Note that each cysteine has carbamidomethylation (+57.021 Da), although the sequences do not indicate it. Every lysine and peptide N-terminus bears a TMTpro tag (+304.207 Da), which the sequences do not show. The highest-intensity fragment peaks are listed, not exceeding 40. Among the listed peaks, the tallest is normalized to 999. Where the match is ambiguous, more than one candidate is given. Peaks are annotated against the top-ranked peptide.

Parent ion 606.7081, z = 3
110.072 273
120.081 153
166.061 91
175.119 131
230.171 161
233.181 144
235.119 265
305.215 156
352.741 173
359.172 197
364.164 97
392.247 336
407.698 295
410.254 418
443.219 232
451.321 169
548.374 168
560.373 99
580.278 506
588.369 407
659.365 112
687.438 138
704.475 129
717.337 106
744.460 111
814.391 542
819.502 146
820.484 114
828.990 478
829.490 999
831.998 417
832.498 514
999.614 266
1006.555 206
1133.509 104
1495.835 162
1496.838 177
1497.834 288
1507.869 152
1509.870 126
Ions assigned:
- 451.32: y1
- 548.37: y2
- 704.48: y3
- 352.74: y3²⁺
- 819.50: y4
- 410.25: y4²⁺
- 999.61: b3
- 120.08: immonium F
- 305.22: tag ion
Interpretation: KFDDRPK, 98%
PTMs: only the fixed ones | Chemical formula: C64[13C]21H139N15[15N]6O21 | Error: +2.4 ppm | Source protein: FMR1-interacting protein NUFIP2 (NUFIP2, Q7Z417) | Position in protein: 314-320 | Protein's organism: Homo sapiens | Order not fixed by the main ion series: K1-D3
Probably mixed in: SPVVGFDPHHHMR [z=3] - y1 175.12, y3 443.22, y4 580.28, b3 588.37, b4 687.44, y5 717.34, b5 744.46, y6 814.39, b7 1006.56, y9 1133.51

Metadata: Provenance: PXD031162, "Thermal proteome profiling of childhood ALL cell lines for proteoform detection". Material from Homo sapiens was analysed. Sample details: material: cells; health: childhood B cell precursor acute lymphoblastic leukemia; extract: soluble protein after heat treatment; fraction: 55. Enzymatic digestion was performed using trypsin. Peptides were fragmented with HCD and the spectra were recorded on Q Exactive HF.